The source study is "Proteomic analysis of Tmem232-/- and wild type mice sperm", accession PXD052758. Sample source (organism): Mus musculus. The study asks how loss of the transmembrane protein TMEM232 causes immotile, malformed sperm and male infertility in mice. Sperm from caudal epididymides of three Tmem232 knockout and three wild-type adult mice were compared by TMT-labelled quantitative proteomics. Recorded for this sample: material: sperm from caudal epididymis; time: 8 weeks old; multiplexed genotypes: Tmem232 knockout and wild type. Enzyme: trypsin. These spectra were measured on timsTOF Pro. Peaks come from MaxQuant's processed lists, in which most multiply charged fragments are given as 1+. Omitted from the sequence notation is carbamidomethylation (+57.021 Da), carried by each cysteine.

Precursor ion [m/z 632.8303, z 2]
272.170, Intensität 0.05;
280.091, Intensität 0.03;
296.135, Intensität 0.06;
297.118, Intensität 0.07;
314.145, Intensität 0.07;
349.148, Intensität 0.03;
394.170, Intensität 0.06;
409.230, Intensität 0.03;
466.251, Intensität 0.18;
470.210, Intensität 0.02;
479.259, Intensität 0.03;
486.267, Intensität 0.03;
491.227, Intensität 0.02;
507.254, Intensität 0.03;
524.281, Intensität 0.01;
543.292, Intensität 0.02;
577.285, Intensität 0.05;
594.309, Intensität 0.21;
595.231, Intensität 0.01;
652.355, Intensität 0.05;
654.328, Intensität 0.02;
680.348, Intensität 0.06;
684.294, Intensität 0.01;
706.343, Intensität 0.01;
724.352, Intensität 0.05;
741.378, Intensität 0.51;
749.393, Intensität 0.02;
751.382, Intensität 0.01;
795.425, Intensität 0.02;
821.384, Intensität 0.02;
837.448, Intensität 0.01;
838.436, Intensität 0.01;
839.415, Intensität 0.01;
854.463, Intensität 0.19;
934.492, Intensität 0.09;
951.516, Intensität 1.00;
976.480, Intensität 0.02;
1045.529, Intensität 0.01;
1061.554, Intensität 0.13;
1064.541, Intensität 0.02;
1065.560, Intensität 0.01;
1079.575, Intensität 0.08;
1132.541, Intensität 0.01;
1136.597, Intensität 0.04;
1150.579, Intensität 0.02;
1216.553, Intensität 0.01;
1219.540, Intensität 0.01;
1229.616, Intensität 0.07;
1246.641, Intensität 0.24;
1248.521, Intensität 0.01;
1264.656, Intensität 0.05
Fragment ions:
272.170	y(2)
296.135	b(3)-H2O
297.118	b(3)-NH3
314.145	b(3)
394.170	b(4)-NH3
409.230	y(3)
466.251	y(4)
470.210	int(FQGH)
486.267	int(QPLF)
507.254	b(5)-NH3
524.281	b(5)
543.292	int(PLFQG)
577.285	y(5)-NH3
594.309	y(5)
654.328	b(6)-NH3
680.348	int(PLFQGH)
724.352	y(6)-NH3
741.378	y(6)
854.463	y(7)
934.492	y(8)-NH3
951.516	y(8)
1079.575	y(9)
1136.597	y(10)
1264.656	parent
Proposed peptide: QGQPLFQGHPR (confidence 0.99)
Calculated mass: 1263.6473 Da
Intensity explained: 78%
Cleavages seen: 9 of 10
Protein match: Collagen alpha-5(VI) chain (Col6a5, A6H584)
Precursor neutral mass: 1263.646 Da
Residues the ladder does not order: P10-R11